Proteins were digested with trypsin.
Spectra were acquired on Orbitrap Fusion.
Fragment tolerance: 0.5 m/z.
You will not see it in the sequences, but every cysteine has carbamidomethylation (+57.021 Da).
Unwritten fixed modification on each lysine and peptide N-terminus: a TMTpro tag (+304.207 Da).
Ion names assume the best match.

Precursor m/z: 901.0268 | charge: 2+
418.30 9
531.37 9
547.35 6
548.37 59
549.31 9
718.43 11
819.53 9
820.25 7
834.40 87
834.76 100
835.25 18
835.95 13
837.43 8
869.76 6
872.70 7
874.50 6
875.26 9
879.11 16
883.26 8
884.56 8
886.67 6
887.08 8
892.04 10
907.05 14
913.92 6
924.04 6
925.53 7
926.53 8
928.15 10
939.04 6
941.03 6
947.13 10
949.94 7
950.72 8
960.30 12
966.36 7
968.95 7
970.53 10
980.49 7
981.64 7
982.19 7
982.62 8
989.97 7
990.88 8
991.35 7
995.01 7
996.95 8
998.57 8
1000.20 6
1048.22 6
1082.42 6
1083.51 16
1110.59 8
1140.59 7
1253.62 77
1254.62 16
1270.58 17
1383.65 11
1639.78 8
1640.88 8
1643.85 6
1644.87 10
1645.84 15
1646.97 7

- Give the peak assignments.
  548.37 is y2 +PK; 718.43 is y4 +GL; 819.53 is y5 +T; 1110.59 is y8 +SGF; 1270.58 is y9 +C; 1383.65 is y10 +I; 418.30 is b1 +L; 531.37 is b2 +I; 982.62 is b6; 1083.51 is b7 +T; 1140.59 is b8 +G; 1253.62 is b9 +L; 892.04 is precursor-H2O++; 549.31 is y2 M+1; 1254.62 is b9 M+1

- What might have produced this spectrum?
  LICSGFTGLPK
Certainty: 99%

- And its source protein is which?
  Uncharacterized protein (LOC709999, A0A1D5R6E7), residues 602 to 612.

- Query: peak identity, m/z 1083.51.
  The signal at m/z 1083.51 corresponds to b7, namely the first 7 residues (LICSGFT), charge 1+.

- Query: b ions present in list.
  b1, b2, b6, b7, b8 and b9.

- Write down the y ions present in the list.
  y2, y4, y5, y8, y9 and y10.